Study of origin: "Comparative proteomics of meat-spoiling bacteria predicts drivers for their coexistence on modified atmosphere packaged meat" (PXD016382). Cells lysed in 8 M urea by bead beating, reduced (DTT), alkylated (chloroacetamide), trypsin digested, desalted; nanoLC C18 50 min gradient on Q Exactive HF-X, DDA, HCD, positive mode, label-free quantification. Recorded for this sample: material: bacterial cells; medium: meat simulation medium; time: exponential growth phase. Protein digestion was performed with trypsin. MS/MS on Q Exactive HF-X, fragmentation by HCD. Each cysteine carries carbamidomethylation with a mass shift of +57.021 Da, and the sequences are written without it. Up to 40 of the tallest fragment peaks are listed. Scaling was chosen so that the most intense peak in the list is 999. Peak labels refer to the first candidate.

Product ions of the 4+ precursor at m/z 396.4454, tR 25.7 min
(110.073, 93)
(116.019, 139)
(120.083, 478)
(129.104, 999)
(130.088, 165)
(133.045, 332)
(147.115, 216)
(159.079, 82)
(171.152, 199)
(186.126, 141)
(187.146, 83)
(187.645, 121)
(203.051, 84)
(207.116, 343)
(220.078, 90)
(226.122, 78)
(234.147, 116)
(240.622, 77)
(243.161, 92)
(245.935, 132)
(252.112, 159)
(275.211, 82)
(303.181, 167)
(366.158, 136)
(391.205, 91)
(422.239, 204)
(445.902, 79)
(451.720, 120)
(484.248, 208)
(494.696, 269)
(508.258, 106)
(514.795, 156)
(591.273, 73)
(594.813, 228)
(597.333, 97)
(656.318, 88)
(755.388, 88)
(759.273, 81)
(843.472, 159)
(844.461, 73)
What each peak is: 129.104 = y(1)-H2O, 120.083 = imm. F, 133.045 = a(1), 594.813 = y(10)^2, 147.115 = y(1), 422.239 = y(7)^2, 130.088 = y(1)-NH3, 843.472 = y(7), 514.795 = y(9)^2, 187.645 = y(3)^2, 243.161 = y(4)-H2O^2, 220.078 = a(2), 275.211 = y(2), 445.902 = y(11)^3
Best match: CSFCGKPQDEVKK (near certain, 99%)
Explained intensity: 51%; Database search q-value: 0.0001; Measured neutral mass: 1581.752 Da